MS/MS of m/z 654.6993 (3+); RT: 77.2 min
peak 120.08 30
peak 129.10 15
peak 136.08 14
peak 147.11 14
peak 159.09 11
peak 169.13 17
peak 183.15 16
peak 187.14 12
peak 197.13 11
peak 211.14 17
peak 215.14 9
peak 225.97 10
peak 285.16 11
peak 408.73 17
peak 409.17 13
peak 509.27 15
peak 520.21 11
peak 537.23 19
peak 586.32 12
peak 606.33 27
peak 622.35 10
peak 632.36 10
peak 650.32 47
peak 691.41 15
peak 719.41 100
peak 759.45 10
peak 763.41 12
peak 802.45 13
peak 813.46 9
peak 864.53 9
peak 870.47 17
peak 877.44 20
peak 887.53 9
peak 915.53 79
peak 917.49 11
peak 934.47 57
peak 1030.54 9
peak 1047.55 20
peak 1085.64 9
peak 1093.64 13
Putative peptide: LPPGPSGLPVIGNLLQM(ox)DK (almost certain, 99%)
PTMs: oxidation on M17 | Error: +5.3 ppm | Matched intensity: 71% | Cleavages seen: 11 of 18 | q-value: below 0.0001 | Observed mass: 1961.076 Da | Order not fixed by the main ion series: L1-P2, P3-G7, P9-V10, M17-D18
Peak annotations:
peak 120.08 30 <?>
peak 129.10 15 <y1-H2O>
peak 136.08 14 <?>
peak 147.11 14 <y1>
peak 159.09 11 <?>
peak 169.13 17 <internal-PV-CO>
peak 183.15 16 <a2>
peak 187.14 12 <?>
peak 197.13 11 <internal-PV>
peak 211.14 17 <b2>
peak 215.14 9 <?>
peak 225.97 10 <?>
peak 285.16 11 <internal-IGN>
peak 408.73 17 <?>
peak 409.17 13 <y3>
peak 509.27 15 <internal-PGPSGL>
peak 520.21 11 <y4-NH3>
peak 537.23 19 <y4>
peak 586.32 12 <y5-CH4SO>
peak 606.33 27 <b7>
peak 622.35 10 <?>
peak 632.36 10 <?>
peak 650.32 47 <y5>
peak 691.41 15 <a8>
peak 719.41 100 <b8>
peak 759.45 10 <?>
peak 763.41 12 <y6>
peak 802.45 13 <?>
peak 813.46 9 <?>
peak 864.53 9 <?>
peak 870.47 17 <?>
peak 877.44 20 <y7>
peak 887.53 9 <?>
peak 915.53 79 <b10>
peak 917.49 11 <?>
peak 934.47 57 <y8>
peak 1030.54 9 <?>
peak 1047.55 20 <y9>
peak 1085.64 9 <b12>
peak 1093.64 13 <?>

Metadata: The sample was obtained from Scophthalmus maximus. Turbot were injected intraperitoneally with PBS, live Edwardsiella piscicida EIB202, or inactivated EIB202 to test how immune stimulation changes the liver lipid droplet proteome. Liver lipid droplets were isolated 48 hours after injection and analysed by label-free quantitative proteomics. Recorded for this sample: material: liver lipid droplets; time: 48 hours post-injection; treatment: PBS injection (control). Proteolysis was carried out with trypsin. Data were collected with HCD fragmentation on Q Exactive HF.